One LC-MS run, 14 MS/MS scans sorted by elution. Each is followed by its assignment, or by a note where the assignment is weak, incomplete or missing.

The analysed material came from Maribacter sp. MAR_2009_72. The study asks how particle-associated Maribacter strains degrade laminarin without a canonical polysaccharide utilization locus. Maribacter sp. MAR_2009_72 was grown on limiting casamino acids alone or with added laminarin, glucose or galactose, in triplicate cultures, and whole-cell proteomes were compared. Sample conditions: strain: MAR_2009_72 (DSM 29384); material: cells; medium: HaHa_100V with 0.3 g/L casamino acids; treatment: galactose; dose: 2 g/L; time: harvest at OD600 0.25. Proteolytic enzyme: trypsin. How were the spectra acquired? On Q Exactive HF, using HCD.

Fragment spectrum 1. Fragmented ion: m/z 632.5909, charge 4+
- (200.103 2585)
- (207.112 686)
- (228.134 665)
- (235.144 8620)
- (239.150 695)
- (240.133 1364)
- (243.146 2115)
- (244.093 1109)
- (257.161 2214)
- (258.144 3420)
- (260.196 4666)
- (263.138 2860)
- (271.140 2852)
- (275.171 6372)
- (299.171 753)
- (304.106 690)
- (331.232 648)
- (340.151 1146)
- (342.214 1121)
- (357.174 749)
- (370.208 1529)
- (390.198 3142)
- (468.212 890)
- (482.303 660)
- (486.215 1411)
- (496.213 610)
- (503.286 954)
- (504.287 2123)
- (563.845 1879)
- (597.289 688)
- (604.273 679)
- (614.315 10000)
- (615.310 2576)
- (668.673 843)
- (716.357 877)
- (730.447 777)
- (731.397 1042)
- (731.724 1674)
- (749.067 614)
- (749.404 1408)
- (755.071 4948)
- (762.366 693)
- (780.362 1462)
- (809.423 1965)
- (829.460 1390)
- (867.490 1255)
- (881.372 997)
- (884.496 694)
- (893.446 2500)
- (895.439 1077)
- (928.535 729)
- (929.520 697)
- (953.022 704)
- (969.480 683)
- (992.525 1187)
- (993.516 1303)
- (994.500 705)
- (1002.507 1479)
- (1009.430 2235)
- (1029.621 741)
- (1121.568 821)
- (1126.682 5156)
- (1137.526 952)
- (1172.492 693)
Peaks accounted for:
- a2, 235.144
- y2, 260.196
- b2, 263.138
- y10(2+), 563.845
- y6, 730.447
- y20(3+), 731.397
- y21(3+), 755.071
- y22(3+), 809.423
- y16(2+), 884.496
- y17(2+), 953.022
- y9, 1029.621
- y10, 1126.682
What it could be: {"VYAGTEHGQEAQKPTVVNLKDIK as its M+2 isotope": 0.90}

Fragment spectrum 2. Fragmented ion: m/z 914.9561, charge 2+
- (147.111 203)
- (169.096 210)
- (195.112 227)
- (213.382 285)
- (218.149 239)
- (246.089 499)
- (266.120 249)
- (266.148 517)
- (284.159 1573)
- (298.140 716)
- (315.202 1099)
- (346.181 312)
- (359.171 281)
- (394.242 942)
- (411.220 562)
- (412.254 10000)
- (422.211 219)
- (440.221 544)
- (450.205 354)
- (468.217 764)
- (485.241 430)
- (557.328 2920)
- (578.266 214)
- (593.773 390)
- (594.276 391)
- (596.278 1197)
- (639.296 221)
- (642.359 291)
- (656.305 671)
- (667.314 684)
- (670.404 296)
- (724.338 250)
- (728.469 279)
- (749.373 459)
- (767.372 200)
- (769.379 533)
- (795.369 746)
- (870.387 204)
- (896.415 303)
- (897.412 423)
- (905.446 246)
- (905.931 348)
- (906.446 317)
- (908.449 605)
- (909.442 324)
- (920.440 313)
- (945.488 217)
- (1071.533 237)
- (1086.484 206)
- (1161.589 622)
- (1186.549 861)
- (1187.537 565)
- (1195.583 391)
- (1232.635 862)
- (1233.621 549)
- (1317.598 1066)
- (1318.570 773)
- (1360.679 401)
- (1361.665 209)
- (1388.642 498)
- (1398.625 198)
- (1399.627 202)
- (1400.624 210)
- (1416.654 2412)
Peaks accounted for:
- y1, 147.111
- internal PA, 169.096
- internal PP, 195.112
- y2, 218.149
- internal PPA, 266.148
- y3, 315.202
- y4-H2O, 394.242
- y4, 412.254
- a5, 440.221
- b5-H2O, 450.205
- b5, 468.217
- b6-H2O, 578.266
- b12(2+), 593.773
- b12(2+) M+1, 594.276
- b6, 596.278
- y6, 642.359
- b7, 667.314
- b8, 724.338
- y14(2+), 749.373
- a9, 767.372
- b9, 795.369
- precursor-H2O(2+), 905.446
- precursor-NH3(2+), 905.931
- b10, 908.449
- y8, 920.440
- b11, 1071.533
- y11, 1161.589
- b12, 1186.549
- y12, 1232.635
- b13, 1317.598
- y13, 1360.679
- b14-H2O, 1398.625
- b14-NH3, 1399.627
- b14-NH3 M+1, 1400.624
- b14, 1416.654
What it could be: {"AGTTHQAGALYDMVPPAK as its M+1 isotope": 0.99}

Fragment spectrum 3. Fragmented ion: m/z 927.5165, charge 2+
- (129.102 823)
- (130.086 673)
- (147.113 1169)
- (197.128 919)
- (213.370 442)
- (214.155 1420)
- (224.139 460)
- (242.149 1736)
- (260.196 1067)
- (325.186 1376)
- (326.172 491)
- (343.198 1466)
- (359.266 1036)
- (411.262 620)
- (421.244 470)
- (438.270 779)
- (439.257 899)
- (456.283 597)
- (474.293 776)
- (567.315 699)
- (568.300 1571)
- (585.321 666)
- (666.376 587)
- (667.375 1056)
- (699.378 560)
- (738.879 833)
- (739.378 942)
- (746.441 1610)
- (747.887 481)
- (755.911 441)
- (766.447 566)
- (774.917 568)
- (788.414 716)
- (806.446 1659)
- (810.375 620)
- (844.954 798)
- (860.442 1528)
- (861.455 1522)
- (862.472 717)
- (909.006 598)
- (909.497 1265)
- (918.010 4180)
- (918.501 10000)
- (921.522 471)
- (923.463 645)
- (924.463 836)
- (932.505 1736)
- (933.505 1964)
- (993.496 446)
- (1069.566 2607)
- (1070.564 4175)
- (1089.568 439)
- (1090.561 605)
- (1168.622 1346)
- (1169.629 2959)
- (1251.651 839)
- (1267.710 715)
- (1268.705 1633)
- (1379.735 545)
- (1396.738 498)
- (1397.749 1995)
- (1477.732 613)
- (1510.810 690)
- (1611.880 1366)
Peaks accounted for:
- y1-H2O, 129.102
- y1-NH3, 130.086
- y1, 147.113
- a2, 214.155
- b2-H2O, 224.139
- b2, 242.149
- y2, 260.196
- b3-H2O, 325.186
- b3-NH3, 326.172
- b3, 343.198
- y3, 359.266
- b4-H2O, 438.270
- b4-NH3, 439.257
- b4, 456.283
- y4, 474.293
- b5-H2O, 567.315
- b5-NH3, 568.300
- b5, 585.321
- b6-H2O, 666.376
- b6-NH3, 667.375
- b14-NH3(2+), 738.879
- b14-NH3(2+) M+1, 739.378
- y7, 746.441
- b7-NH3, 766.447
- b15-NH3(2+), 788.414
- b16-NH3(2+), 844.954
- y8, 861.455
- y16(2+), 862.472
- precursor-NH3(2+), 918.010
- y9, 932.505
- y9 M+1, 933.505
- y10, 1069.566
- y10 M+1, 1070.564
- b10-NH3, 1089.568
- y11, 1168.622
- y11 M+1, 1169.629
- y12, 1267.710
- y12 M+1, 1268.705
- y13-NH3, 1379.735
- y13, 1396.738
- y13 M+1, 1397.749
What it could be: {"QLTIEVVHADGSKDVIK as its M+2 isotope": 0.99}

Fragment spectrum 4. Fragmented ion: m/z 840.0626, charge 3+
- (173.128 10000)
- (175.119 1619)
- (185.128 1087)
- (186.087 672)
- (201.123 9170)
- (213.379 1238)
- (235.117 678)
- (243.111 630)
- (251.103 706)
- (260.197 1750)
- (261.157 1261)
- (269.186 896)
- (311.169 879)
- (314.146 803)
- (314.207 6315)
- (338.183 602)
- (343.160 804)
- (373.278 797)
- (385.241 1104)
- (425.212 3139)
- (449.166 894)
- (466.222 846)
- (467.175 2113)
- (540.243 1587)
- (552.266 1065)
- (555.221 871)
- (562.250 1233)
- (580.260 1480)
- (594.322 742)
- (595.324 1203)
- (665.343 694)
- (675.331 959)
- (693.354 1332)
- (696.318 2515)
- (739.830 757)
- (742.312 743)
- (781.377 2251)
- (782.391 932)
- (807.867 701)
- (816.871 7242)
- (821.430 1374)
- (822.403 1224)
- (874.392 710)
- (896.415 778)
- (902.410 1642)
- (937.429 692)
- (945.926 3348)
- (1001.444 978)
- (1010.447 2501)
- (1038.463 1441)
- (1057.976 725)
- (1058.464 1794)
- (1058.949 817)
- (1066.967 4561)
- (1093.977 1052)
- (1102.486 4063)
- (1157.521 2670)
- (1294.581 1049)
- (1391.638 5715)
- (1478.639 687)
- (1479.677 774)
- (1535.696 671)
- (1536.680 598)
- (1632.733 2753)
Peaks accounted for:
- a2, 173.128
- y1, 175.119
- internal LA, 185.128
- internal GQ, 186.087
- b2, 201.123
- internal PH, 235.117
- internal SY, 251.103
- internal AGGQ, 314.146
- b3, 314.207
- y2, 338.183
- b4, 385.241
- y3, 425.212
- y4, 540.243
- y11(2+), 696.318
- y12(2+), 739.830
- y6, 781.377
- y14-H2O(2+), 807.867
- y14(2+), 816.871
- y7, 896.415
- y16(2+), 902.410
- y17(2+), 945.926
- y18-NH3(2+), 1001.444
- y8, 1010.447
- y19(2+), 1038.463
- y20-H2O(2+), 1057.976
- y20-NH3(2+), 1058.464
- y20(2+), 1066.967
- y21-NH3(2+), 1093.977
- y21(2+), 1102.486
- y9, 1157.521
- y10, 1294.581
- y11, 1391.638
- y12, 1478.639
- y13, 1535.696
- y14, 1632.733
What it could be: {"SILAGGQSGNPGSPHFNDQIDSYR as its M+1 isotope": 0.99}

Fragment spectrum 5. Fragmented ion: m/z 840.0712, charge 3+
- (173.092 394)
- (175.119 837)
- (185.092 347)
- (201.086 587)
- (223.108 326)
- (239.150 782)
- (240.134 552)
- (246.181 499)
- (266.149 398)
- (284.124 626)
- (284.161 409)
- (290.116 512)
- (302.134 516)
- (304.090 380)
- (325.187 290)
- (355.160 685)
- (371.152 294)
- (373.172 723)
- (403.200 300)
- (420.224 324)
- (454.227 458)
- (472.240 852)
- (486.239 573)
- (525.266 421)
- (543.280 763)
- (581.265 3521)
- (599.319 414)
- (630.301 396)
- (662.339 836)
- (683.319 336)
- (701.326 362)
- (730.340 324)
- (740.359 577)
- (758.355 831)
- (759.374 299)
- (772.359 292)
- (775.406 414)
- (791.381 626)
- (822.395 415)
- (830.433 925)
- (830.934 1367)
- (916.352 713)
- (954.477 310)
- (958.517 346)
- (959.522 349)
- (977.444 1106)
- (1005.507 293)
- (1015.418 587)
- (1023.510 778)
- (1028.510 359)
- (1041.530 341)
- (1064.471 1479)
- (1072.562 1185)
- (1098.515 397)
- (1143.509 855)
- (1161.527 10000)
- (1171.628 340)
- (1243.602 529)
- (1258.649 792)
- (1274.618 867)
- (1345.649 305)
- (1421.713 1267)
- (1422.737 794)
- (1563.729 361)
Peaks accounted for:
- a2, 173.092
- internal PS, 185.092
- b2, 201.086
- y2, 246.181
- internal PVS-H2O, 266.149
- b3-H2O, 284.124
- internal PVS, 284.161
- internal SMA, 290.116
- b3, 302.134
- internal QPV, 325.187
- b4-H2O, 355.160
- b4, 373.172
- internal SMAL, 403.200
- b5-H2O, 454.227
- b5, 472.240
- internal PVSMA, 486.239
- b6-H2O, 525.266
- b6, 543.280
- y11(2+), 581.265
- internal PVSMAL, 599.319
- b7, 630.301
- y6, 662.339
- y14-NH3(2+), 730.340
- b8-H2O, 740.359
- b8, 758.355
- y7, 791.381
- b10, 954.477
- y9, 977.444
- b11-H2O, 1023.510
- b11, 1041.530
- y10, 1064.471
- y11-H2O, 1143.509
- y11, 1161.527
- b13, 1243.602
- y12, 1274.618
- y13, 1345.649
- y15, 1563.729
What it could be: {"AETAVASQPVSMALPSGEEGTEEVK as its M+1 isotope": 0.99}

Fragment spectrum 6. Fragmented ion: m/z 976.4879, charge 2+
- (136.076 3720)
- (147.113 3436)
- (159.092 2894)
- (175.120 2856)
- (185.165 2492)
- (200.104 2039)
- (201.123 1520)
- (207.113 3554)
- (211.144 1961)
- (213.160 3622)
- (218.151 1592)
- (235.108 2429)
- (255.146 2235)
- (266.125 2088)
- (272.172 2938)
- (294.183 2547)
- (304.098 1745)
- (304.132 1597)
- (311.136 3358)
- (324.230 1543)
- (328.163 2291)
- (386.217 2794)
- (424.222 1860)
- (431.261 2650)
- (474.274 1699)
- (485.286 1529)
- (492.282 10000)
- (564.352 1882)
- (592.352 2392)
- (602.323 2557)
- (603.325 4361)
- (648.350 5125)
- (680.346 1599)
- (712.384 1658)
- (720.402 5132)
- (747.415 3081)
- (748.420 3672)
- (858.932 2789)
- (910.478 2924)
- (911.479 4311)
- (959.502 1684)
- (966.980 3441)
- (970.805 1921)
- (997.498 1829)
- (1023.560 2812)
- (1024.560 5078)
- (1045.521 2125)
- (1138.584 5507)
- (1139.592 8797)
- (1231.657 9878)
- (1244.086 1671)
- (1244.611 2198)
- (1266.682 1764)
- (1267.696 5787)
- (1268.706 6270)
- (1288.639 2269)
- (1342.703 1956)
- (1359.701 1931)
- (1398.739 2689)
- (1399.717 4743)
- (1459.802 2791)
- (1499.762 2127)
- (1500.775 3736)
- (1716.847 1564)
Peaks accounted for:
- immonium Y, 136.076
- y1, 175.120
- a2, 207.113
- b2, 235.108
- y2-NH3, 255.146
- y2, 272.172
- b3-H2O, 304.132
- y3, 386.217
- y4, 485.286
- y5, 648.350
- y6, 747.415
- y6 M+1, 748.420
- y7, 910.478
- y7 M+1, 911.479
- y8, 1023.560
- y8 M+1, 1024.560
- y9, 1138.584
- y9 M+1, 1139.592
- y10, 1266.682
What it could be: {"SFSETMKDLYVYVNPR as its M+3 isotope": 0.99}

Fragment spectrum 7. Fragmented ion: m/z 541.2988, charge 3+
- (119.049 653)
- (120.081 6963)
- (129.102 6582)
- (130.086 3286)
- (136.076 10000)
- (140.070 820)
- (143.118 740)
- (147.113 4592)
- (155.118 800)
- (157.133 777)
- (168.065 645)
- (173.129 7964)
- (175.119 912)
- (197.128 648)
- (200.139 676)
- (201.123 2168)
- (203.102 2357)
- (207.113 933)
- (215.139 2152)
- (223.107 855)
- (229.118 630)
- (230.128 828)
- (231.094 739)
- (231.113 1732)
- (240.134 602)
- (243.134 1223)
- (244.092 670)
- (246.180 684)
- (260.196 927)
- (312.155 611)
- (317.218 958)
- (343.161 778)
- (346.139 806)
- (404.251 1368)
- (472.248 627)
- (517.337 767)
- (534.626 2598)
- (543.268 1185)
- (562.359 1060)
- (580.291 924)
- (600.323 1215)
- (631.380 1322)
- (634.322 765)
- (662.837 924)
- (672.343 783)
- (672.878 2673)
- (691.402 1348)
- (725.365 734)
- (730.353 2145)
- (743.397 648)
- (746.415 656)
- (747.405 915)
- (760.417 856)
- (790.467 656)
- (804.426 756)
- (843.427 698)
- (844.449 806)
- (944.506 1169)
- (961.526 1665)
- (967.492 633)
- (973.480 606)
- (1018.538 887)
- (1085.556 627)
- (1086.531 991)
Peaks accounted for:
- immonium F, 120.081
- y1-H2O, 129.102
- y1-NH3, 130.086
- y1, 147.113
- y2, 260.196
- y3, 317.218
- b3-NH3, 346.139
- y4, 404.251
- internal SIRD, 472.248
- y5, 517.337
- precursor-H2O(3+), 534.626
- b9-H2O(2+), 543.268
- y6, 631.380
- b12-NH3(2+), 672.343
- y12(2+), 672.878
- b6-NH3, 730.353
- y7-NH3, 743.397
- y13(2+), 746.415
- y7, 760.417
- b7-NH3, 843.427
- b9-H2O, 1085.556
- b9-NH3, 1086.531
What it could be: {"QFSIRDLENLSGIK as its M+2 isotope": 0.98}

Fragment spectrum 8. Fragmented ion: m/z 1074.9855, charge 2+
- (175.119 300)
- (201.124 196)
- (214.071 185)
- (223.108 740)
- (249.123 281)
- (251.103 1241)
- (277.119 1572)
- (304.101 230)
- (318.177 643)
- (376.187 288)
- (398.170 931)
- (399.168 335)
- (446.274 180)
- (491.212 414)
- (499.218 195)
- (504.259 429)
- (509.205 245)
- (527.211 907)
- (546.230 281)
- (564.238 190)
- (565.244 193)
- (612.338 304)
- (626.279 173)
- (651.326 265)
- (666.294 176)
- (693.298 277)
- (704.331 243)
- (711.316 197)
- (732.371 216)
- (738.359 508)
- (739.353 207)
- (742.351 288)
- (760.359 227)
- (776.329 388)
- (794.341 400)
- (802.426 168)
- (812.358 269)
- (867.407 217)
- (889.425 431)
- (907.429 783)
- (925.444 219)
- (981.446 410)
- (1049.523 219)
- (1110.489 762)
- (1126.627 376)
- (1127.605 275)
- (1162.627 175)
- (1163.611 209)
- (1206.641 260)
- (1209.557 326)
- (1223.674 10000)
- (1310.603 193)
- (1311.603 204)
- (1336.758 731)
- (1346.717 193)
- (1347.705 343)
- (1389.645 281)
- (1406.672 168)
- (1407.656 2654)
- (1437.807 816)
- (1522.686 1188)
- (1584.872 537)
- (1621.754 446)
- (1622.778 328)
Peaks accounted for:
- a2, 223.108
- b2, 251.103
- y4, 318.177
- internal FEV, 376.187
- b3, 398.170
- internal FEVD, 491.212
- a4, 499.218
- y5, 504.259
- b4-H2O, 509.205
- b4, 527.211
- b5, 626.279
- y6, 651.326
- y13(2+), 704.331
- y7, 738.359
- y8, 867.407
- y9, 981.446
- y10, 1110.489
- y11, 1209.557
- y12, 1310.603
- y12 M+1, 1311.603
- y13-H2O, 1389.645
- y13, 1407.656
- y14, 1522.686
- y15, 1621.754
What it could be: {"SYFEVDPTVENQ(+0.98)SFWGGGK as its M+1 isotope": 0.65, "SYFEVDPTVEN(+0.98)QSFWGGGK as its M+1 isotope": 0.25}

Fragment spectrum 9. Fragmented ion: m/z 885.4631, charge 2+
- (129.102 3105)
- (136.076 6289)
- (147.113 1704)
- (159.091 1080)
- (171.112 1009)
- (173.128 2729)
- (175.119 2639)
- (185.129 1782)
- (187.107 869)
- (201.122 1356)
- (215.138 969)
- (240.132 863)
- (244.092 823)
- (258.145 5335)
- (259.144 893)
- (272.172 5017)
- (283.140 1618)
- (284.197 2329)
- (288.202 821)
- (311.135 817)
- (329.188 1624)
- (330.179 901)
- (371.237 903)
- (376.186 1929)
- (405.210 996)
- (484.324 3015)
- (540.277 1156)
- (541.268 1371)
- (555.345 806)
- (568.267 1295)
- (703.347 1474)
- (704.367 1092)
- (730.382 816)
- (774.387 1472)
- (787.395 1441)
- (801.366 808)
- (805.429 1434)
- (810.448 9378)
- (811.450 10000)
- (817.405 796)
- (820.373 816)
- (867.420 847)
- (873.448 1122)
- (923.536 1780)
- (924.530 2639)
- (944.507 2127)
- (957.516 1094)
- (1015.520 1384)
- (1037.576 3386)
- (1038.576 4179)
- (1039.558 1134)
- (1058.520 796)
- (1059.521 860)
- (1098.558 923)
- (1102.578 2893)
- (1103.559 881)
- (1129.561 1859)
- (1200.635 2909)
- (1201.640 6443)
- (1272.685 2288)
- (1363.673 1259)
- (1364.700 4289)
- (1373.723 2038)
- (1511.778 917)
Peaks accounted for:
- immonium Y, 136.076
- y1, 175.119
- b3-H2O, 240.132
- b3, 258.145
- y2, 272.172
- y3, 371.237
- b4, 405.210
- y4, 484.324
- b5, 568.267
- y7, 810.448
- y7 M+1, 811.450
- y8, 923.536
- y9, 1038.576
- y10, 1201.640
- y11, 1364.700
- y12, 1511.778
What it could be: {"SGLFYYN(+0.98)LPNDLVPR as its M+1 isotope": 0.60, "SGLFYYNLPNDLVPR as its M+2 isotope": 0.30}
A deamidated peptide is hard to tell from a heavier isotope of the unmodified one.

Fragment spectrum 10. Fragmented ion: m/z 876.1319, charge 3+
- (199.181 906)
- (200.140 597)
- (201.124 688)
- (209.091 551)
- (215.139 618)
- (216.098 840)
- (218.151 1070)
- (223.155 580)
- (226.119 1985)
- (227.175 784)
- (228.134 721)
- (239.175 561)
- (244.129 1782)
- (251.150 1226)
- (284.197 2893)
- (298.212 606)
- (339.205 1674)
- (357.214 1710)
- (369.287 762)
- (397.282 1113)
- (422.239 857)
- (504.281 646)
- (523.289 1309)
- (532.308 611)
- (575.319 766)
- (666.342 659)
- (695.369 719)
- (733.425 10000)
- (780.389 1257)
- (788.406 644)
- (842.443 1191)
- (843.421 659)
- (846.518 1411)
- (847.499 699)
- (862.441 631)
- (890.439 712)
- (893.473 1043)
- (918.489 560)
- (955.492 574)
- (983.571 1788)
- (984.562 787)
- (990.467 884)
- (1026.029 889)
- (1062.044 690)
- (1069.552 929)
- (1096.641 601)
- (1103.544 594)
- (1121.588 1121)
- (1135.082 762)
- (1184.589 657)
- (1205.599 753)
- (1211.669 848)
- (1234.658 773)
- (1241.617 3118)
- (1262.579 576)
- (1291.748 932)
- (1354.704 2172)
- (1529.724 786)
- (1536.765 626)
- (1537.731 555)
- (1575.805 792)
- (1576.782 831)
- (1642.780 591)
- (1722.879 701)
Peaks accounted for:
- y2-H2O, 200.140
- y2-NH3, 201.124
- internal IT, 215.139
- internal SQ, 216.098
- y2, 218.151
- internal IH-CO, 223.155
- b2-H2O, 226.119
- b2, 244.129
- internal IH, 251.150
- b3-H2O, 339.205
- b3, 357.214
- y4, 422.239
- b4, 504.281
- y5, 523.289
- b5, 575.319
- y7, 733.425
- y14(2+), 788.406
- y8, 846.518
- b15(2+), 890.439
- y16(2+), 918.489
- y9, 983.571
- y18(2+), 1026.029
- y10, 1096.641
- y20(2+), 1135.082
- y11, 1211.669
- b13, 1529.724
- y14, 1575.805
- y15, 1722.879
What it could be: {"DKLFASQLFSNYDIHIPITGFAK as its M+1 isotope": 0.99}

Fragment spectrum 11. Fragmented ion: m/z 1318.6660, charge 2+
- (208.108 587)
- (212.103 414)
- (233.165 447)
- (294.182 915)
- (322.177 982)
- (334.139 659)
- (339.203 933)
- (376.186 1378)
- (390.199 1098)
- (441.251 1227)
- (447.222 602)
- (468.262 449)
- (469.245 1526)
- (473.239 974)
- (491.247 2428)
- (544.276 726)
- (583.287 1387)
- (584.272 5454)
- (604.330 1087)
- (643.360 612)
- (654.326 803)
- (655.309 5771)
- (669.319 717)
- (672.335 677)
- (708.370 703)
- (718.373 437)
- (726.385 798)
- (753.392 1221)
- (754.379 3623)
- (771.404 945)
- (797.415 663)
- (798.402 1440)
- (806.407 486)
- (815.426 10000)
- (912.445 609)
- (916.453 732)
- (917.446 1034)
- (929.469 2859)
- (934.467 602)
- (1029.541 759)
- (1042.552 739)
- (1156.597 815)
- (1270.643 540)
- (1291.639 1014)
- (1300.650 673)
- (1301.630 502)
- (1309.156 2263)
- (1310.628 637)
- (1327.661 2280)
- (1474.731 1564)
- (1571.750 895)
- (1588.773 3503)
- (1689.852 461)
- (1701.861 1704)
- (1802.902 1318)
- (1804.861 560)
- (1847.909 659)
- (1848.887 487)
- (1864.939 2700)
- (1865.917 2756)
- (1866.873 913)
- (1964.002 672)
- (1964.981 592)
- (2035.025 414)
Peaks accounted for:
- b2-H2O, 208.108
- internal NP, 212.103
- b3-NH3, 322.177
- internal FDA, 334.139
- b3, 339.203
- internal LFD, 376.186
- y3, 390.199
- internal LFDA, 447.222
- b4-H2O, 468.262
- b4-NH3, 469.245
- y4-H2O, 473.239
- y4, 491.247
- internal PLFDA, 544.276
- b5-H2O, 583.287
- b5-NH3, 584.272
- y5, 604.330
- b6-H2O, 654.326
- b6-NH3, 655.309
- internal PNLTNE, 669.319
- b6, 672.335
- y6, 718.373
- b7-H2O, 753.392
- b7-NH3, 754.379
- b7, 771.404
- y7-H2O, 797.415
- y7-NH3, 798.402
- y7, 815.426
- y8-NH3, 912.445
- b8-H2O, 916.453
- b8-NH3, 917.446
- y8, 929.469
- b8, 934.467
- b9-H2O, 1029.541
- y9, 1042.552
- y10, 1156.597
- y11, 1270.643
- b11-NH3, 1291.639
- precursor-H2O(2+), 1309.156
- y12-NH3, 1310.628
- y12, 1327.661
- y13, 1474.731
- y14-NH3, 1571.750
- y14, 1588.773
- y15, 1701.861
- b16-H2O, 1802.902
- y16-NH3, 1847.909
- y17, 1964.002
- y18, 2035.025
What it could be: {"QPLFDAVYINFGNNLNPNLTNEK as its M+1 isotope": 0.50, "QPLFDAVYLNFGNNLNPNLTNEK as its M+1 isotope": 0.50}
The sequence fits with Ile and with Leu.

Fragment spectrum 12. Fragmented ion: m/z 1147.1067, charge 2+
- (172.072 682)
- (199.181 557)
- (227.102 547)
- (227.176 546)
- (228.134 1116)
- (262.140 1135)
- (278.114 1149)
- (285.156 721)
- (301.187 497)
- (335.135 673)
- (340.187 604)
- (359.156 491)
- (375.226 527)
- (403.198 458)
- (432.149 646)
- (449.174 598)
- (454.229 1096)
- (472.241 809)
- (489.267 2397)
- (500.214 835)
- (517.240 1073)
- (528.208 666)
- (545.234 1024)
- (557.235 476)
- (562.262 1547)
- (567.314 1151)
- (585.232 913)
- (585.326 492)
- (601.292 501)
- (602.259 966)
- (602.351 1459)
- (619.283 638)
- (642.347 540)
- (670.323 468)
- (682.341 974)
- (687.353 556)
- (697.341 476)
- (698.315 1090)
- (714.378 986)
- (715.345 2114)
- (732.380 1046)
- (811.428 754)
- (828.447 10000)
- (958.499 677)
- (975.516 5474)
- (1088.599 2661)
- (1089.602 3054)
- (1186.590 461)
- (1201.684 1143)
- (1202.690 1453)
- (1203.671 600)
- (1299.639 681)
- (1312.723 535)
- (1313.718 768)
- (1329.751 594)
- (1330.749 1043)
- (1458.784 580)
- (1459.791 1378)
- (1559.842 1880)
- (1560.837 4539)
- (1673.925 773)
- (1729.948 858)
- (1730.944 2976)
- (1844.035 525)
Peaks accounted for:
- b2, 172.072
- internal II-CO, 199.181
- internal PE, 227.102
- internal II, 227.176
- internal NL, 228.134
- y2, 262.140
- internal NY, 278.114
- internal NLG, 285.156
- b3, 335.135
- internal PEI, 340.187
- internal TEQ, 359.156
- y3, 375.226
- b4-NH3, 432.149
- b4, 449.174
- internal PEIN, 454.229
- y4-NH3, 472.241
- y4, 489.267
- b5-NH3, 545.234
- b5, 562.262
- internal PEINI, 567.314
- y5-NH3, 585.326
- b6-NH3, 602.259
- y5, 602.351
- b6, 619.283
- internal PEINID, 682.341
- b7-NH3, 715.345
- y7-NH3, 811.428
- y7, 828.447
- y8, 975.516
- y9, 1088.599
- y9 M+1, 1089.602
- y10, 1201.684
- y10 M+1, 1202.690
- y11-NH3, 1312.723
- y11-NH3 M+1, 1313.718
- y11, 1329.751
- y11 M+1, 1330.749
- y12, 1458.784
- y12 M+1, 1459.791
- y13, 1559.842
- y13 M+1, 1560.837
- y15, 1729.948
- y15 M+1, 1730.944
What it could be: {"GNYNLGITEQIIFPEINIDK as its M+2 isotope": 0.99}

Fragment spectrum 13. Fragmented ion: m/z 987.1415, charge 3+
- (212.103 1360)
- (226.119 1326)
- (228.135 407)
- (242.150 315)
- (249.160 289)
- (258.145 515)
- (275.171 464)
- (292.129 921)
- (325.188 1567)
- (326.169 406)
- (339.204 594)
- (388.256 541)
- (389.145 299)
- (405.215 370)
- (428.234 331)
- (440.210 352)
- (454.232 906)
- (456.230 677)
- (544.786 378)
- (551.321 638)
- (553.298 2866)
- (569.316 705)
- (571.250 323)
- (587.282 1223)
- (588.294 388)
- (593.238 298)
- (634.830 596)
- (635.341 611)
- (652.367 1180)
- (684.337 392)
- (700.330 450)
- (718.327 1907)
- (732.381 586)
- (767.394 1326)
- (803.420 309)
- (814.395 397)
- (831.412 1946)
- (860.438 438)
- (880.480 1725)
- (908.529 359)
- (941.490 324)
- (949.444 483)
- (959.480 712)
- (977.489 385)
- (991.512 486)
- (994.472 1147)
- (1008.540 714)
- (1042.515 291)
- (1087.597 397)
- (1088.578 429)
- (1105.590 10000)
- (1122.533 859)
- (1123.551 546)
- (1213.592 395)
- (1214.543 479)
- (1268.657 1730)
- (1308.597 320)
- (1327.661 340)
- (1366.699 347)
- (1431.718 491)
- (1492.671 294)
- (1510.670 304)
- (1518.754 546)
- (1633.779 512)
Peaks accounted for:
- internal PN, 212.103
- internal PQ, 226.119
- internal NL, 228.135
- internal QL, 242.150
- y2-NH3, 258.145
- y2, 275.171
- internal YQ, 292.129
- internal PNL, 325.188
- internal PQL, 339.204
- y3, 388.256
- internal LYQ, 405.215
- internal PQLD, 454.232
- internal PNLM, 456.230
- y9-NH3(2+), 544.786
- y4, 551.321
- y9(2+), 553.298
- internal PNLML, 569.316
- b5, 587.282
- y10(2+), 634.830
- y5-NH3, 635.341
- y5, 652.367
- b6, 718.327
- internal PNLMLY, 732.381
- y6, 767.394
- b7, 831.412
- y7, 880.480
- y8-NH3, 991.512
- b8, 994.472
- y8, 1008.540
- y9, 1105.590
- b9, 1122.533
- y10, 1268.657
- y11, 1431.718
- y12, 1518.754
- y13, 1633.779
What it could be: {"FDPNLMLYQW(+15.99)DSYYPQLDTYLQK as its M+2 isotope": 0.90}

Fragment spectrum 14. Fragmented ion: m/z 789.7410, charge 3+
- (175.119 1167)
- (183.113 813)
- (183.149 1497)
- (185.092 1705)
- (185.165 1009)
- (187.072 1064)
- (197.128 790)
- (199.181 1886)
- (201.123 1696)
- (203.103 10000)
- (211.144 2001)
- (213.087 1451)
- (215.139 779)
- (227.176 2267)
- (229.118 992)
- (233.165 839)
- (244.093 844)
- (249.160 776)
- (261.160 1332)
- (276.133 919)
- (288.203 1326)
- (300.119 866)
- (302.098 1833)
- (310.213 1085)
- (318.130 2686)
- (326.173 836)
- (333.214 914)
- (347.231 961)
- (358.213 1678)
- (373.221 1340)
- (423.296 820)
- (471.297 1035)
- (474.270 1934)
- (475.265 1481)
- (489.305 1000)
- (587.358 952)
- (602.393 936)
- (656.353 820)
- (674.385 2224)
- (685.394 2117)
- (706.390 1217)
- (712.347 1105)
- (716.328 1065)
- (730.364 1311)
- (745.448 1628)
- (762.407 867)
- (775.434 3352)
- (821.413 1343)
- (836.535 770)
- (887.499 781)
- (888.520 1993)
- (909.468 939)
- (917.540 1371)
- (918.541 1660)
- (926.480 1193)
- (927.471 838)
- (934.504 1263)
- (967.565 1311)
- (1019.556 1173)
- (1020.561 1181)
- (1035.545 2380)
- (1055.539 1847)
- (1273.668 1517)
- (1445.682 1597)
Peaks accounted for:
- y4-NH3(2+), 215.139
- b3, 276.133
- y3, 347.231
- y7(2+), 373.221
- y7, 745.448
- y12, 1273.668
What it could be: {"GAFVEEAIYIGDENLDALVSIK as its M+1 isotope": 0.50}